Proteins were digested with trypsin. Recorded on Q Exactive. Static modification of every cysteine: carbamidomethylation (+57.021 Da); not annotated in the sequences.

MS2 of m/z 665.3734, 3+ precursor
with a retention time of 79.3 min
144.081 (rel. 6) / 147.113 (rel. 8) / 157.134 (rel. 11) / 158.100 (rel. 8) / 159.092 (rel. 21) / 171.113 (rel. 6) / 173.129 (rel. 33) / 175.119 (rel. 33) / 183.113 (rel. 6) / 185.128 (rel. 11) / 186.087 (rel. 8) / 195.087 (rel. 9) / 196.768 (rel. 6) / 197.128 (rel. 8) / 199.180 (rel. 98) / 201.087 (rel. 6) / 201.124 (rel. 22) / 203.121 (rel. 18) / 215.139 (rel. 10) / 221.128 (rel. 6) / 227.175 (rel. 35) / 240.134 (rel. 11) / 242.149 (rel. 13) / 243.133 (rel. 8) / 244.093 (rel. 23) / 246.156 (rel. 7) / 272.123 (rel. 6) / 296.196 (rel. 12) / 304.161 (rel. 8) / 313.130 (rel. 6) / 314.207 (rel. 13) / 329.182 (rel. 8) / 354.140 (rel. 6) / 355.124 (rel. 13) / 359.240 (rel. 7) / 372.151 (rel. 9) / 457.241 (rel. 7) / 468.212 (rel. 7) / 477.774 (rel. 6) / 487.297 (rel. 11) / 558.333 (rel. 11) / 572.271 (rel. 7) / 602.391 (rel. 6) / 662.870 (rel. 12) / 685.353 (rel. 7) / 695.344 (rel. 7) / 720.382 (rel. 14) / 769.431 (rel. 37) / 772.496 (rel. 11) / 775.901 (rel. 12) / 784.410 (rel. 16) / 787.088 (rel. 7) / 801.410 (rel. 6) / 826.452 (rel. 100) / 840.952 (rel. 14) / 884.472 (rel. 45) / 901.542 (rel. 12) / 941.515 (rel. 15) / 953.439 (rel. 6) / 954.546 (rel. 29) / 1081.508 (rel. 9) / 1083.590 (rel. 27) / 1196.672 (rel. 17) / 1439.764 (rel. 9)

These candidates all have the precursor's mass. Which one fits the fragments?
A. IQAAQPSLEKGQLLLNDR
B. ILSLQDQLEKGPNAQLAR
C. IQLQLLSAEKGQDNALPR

The answer is B.

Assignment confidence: almost certain, 99%
What each peak is: LA-CO internal 157.134, LS-CO internal 173.129, y1 175.119, LS-H2O internal 183.113, LA internal 185.128, NA internal 186.087, a2 199.180, LS internal 201.124, LE-CO internal 215.139, b2 227.175, LQ internal 242.149, LE internal 243.133, QD internal 244.093, y2 246.156, b3-H2O 296.196, b3 314.207, SLQ internal 329.182, y3 359.240, QDQ internal 372.151, y9++ 477.774, y4 487.297, y5 558.333, y12++ 662.870, y13++ 720.382, y7 769.431, y14-NH3++ 775.901, y14++ 784.410, y8 826.452, y15++ 840.952, y16++ 884.472, y9 954.546, y10 1083.590, y11 1196.672, y13 1439.764